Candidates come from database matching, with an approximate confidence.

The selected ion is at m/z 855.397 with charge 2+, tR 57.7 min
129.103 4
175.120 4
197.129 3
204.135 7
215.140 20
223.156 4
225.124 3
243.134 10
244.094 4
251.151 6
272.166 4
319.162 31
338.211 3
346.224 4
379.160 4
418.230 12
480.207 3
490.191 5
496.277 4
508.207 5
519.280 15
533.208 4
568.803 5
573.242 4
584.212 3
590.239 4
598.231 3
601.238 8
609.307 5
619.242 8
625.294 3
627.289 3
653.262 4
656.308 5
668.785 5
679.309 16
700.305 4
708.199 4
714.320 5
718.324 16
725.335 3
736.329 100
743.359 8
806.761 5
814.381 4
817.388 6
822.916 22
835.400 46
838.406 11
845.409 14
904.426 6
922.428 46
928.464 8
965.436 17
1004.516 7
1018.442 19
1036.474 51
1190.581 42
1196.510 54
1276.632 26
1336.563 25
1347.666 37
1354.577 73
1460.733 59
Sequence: EILGTC(+57.02)NSVGC(+57.02)TVDGK 99%
Mods: carbamidomethylation on C6 and carbamidomethylation on C11; Formula: C68H116N20O27S2; Explained intensity: 59%; Backbone bonds with an ion: 12 of 15; Source protein: 60S ribosomal protein L12, putative (BN1205_057810, B9PWY7); Location: 131-146; Organism: Toxoplasma gondii; Measured neutral mass: 1708.779 Da
Assignments:
129.10  y1-18
204.14  y2
215.14  a2
225.12  b2-18
243.13  b2
319.16  y3
338.21  b3-18
418.23  y4
496.28  b5-18
519.28  y5
590.24  y11-17(2+)
656.31  b6-18
668.79  y13-18(2+)
679.31  y6
718.32  y7-18
725.34  y14-18(2+)
736.33  y7
817.39  y8-18
835.40  y8
904.43  y9-18
922.43  y9
1036.47  y10
1196.51  y11
1336.56  y13-18
1354.58  y13

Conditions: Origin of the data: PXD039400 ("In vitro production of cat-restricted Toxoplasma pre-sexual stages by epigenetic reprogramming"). Organisms in this study: Homo sapiens and Toxoplasma gondii RH. The peptides come from proteins digested with trypsin. The mass spectrometer was Q Exactive HF.